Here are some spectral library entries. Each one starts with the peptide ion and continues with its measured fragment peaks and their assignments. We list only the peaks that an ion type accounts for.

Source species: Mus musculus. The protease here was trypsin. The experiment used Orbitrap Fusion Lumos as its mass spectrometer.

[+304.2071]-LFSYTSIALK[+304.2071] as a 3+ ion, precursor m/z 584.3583
120.081/15 <immonium F>
136.075/61 <immonium Y>
157.133/4 <internal-IA-28>
173.128/6 <internal-SI-28>
185.128/2 <internal-IA>
201.123/3 <internal-SI>
305.214/15 <tag ion>
390.303/7 <a1>
418.298/33 <b1>
451.320/100 <y1>
537.372/3 <a2>
564.403/63 <y2>
565.367/31 <b2>
624.403/4 <a3>
634.388/33 <b3-18>
635.441/41 <y3>
652.398/68 <b3>
748.525/5 <y4>
787.467/7 <a4>
797.451/12 <b4-18>
815.462/24 <b4>
835.557/3 <y5>
898.499/22 <b5-18>
916.509/14 <b5>
985.530/49 <b6-18>
1003.540/18 <b6>
How sure: very high, 99%

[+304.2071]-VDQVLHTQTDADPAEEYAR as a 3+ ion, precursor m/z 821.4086
110.071/25 <immonium H>
136.075/3 <immonium Y>
158.092/2 <y1-17>
169.097/3 <internal-PA>
175.119/10 <y1>
221.103/2 <internal-HT-18>
229.129/2 <y2-17>
230.113/2 <internal-TQ>
239.113/4 <internal-HT>
244.092/3 <internal-DQ>
251.150/3 <internal-LH>
298.139/5 <internal-PAE>
305.214/5 <tag ion>
343.161/2 <internal-DQV>
376.287/3 <a1>
392.192/2 <y3-17>
403.143/2 <internal-TDAD>
404.282/7 <b1>
409.219/6 <y3>
427.182/5 <internal-PAEE>
498.793/3 <b6(2+)>
519.309/16 <b2>
538.261/6 <y4>
540.311/3 <b7-18(2+)>
549.316/3 <b7(2+)>
590.244/2 <internal-PAEEY>
619.372/3 <a3>
647.367/30 <b3>
667.303/2 <y5>
718.441/6 <a4>
721.382/2 <b10(2+)>
738.340/3 <y6>
746.435/28 <b4>
814.415/4 <b12(2+)>
817.382/2 <y7-18>
818.367/4 <y7-17>
831.524/3 <a5>
835.393/100 <y7>
859.519/22 <b5>
950.418/3 <y8>
1021.456/8 <y9>
1136.483/4 <y10>
1237.530/7 <y11>
1348.560/2 <y12-17>
1365.587/4 <y12>
1466.634/9 <y13>
1603.696/4 <y14>
How sure: very high, 99%